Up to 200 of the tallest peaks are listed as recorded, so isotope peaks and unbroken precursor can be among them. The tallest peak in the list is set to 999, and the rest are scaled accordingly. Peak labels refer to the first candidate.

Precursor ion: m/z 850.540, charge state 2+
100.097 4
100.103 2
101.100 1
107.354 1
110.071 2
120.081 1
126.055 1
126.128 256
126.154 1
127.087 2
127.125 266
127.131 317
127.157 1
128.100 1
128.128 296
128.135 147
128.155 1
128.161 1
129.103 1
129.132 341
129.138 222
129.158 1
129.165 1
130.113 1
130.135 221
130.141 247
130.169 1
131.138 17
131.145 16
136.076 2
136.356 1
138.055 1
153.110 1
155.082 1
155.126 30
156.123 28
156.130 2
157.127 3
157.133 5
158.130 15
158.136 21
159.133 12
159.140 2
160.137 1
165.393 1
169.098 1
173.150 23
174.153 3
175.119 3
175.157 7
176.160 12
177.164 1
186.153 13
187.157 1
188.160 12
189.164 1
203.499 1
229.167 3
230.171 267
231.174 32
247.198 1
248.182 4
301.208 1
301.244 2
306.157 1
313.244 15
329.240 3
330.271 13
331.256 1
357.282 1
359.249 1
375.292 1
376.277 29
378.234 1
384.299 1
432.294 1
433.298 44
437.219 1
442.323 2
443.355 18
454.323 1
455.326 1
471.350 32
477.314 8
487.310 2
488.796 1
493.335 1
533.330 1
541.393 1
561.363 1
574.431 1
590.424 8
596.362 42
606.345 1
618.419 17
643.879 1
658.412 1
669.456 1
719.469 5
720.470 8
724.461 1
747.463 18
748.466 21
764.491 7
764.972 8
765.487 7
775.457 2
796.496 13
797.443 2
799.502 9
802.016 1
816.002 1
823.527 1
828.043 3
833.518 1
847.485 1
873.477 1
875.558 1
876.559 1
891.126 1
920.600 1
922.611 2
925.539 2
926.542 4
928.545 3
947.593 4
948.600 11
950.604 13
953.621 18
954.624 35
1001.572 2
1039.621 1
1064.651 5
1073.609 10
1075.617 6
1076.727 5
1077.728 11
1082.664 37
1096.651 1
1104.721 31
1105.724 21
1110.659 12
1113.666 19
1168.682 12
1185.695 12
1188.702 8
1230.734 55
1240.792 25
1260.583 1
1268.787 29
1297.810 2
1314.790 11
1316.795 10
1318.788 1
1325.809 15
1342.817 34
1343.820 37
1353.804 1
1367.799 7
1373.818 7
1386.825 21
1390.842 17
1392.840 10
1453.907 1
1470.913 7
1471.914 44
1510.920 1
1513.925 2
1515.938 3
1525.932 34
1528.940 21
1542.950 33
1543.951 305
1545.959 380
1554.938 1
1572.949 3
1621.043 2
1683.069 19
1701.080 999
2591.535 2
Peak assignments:
y1: 376.277
y2: 433.298
y3: 596.362
y4: 953.621
y4²⁺: 477.314
y5: 1082.664
y7: 1342.817
b2: 471.350
b3: 618.419
b4: 747.463
b5: 1104.721
y1-NH3: 359.249
y5-H2O: 1064.651
b2-NH3: 454.323
a1: 330.271
a2: 443.355
a3: 590.424
a4: 719.469
a5: 1076.727
immonium F: 120.081
immonium Y: 136.076
intact tag: 230.171
reporter ion: 126.128
reporter ion: 127.125
reporter ion: 127.131
reporter ion: 128.128
reporter ion: 128.135
reporter ion: 129.132
reporter ion: 129.138
reporter ion: 130.135
reporter ion: 130.141
reporter ion: 131.138
reporter ion: 131.145
intact tag+i: 231.174
b5+i: 1105.724
y7+i: 1343.820
Proposed peptides:
1. K[TMT6plex]LFEK[TMT6plex]YGK[TMT6plex]	70%
2. [TMT6plex]-KLFEK[TMT6plex]YGK[TMT6plex]	20%
Localization is not certain.
Neutral mass: 1699.065 Da

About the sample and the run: The biological material was derived from Homo sapiens. Conditions of this sample: strain: iPSC line with NKX2-1 GFP and SFTPC tdTomato reporters; material: iPSC-derived alveolar epithelial type 2 cells; genotype: doxycycline-inducible KRAS G12D in AAVS1; extract: whole proteome; tmt mix: doxycycline vs vehicle. Digested with trypsin. The data come from Q Exactive HF-X. Where isotope peaks gave a fragment's charge, it was converted to its singly charged m/z.